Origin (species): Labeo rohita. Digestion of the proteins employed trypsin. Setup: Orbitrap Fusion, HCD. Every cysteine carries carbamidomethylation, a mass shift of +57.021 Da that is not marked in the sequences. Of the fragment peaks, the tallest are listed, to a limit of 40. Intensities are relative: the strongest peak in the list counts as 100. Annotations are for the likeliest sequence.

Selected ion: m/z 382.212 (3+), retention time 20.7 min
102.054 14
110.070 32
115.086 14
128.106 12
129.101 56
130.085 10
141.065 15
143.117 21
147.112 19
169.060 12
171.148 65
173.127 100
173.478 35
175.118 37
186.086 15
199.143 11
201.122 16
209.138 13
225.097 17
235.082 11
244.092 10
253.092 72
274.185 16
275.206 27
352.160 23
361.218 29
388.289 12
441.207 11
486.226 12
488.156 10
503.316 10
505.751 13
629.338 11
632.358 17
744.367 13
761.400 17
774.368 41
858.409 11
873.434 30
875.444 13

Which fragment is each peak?
147.112 = y1, 275.206 = y2, 388.289 = y3, 503.316 = y4, 632.358 = y5, 761.400 = y6, 875.444 = y7, 199.143 = b2, 129.101 = y1-H2O, 130.085 = y1-NH3, 744.367 = y6-NH3, 858.409 = y7-NH3, 171.148 = a2, 488.156 = int. NEED, 102.054 = imm(E)

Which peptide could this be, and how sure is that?
VVANEEDIKK
Confidence in the match: very high

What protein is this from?
EMILIN-1-like protein (ROHU_027317, A0A498LDT5), residues 441 to 450; number of other genes with the same peptide: 1.

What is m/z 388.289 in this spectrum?
The ion y3 accounts for m/z 388.289: the last 3 residues (IKK), charge 1+.

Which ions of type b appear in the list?
b2.